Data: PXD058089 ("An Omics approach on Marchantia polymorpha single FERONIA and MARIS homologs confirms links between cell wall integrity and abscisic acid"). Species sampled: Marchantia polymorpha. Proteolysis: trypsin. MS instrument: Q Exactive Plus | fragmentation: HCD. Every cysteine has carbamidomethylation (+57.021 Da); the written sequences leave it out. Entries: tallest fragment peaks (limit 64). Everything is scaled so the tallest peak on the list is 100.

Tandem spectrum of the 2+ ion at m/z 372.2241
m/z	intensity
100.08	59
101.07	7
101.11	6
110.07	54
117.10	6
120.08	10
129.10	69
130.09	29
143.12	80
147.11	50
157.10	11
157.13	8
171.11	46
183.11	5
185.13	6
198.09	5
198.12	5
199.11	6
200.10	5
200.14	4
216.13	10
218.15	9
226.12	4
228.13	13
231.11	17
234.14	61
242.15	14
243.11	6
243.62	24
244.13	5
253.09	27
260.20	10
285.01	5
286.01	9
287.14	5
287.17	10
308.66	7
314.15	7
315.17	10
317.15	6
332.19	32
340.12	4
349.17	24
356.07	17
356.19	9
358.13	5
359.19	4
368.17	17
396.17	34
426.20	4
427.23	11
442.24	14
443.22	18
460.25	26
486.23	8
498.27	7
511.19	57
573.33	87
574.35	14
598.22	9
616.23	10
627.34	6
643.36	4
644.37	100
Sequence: VALQNAK, probability 99%
PTMs: none
Monoisotopic mass: 742.4337 Da
Mass error: -0.1 ppm
Explained intensity: 53%
Order not fixed by the main ion series: none
Ion assignments:
ion	m/z
imm Q	101.07
imm K	101.11
y1-18	129.10
y1-17	130.09
a2	143.12
y1	147.11
AL-28 internal	157.13
b2	171.11
AL internal	185.13
y2-18	200.14
y2	218.15
LQ internal	242.15
QN internal	243.11
y5(2+)	287.17
QNA internal	314.15
y3-17	315.17
y3	332.19
LQN internal	356.19
ALQN internal	427.23
y4-18	442.24
y4-17	443.22
y4	460.25
y5	573.33
y6-17	627.34
y6	644.37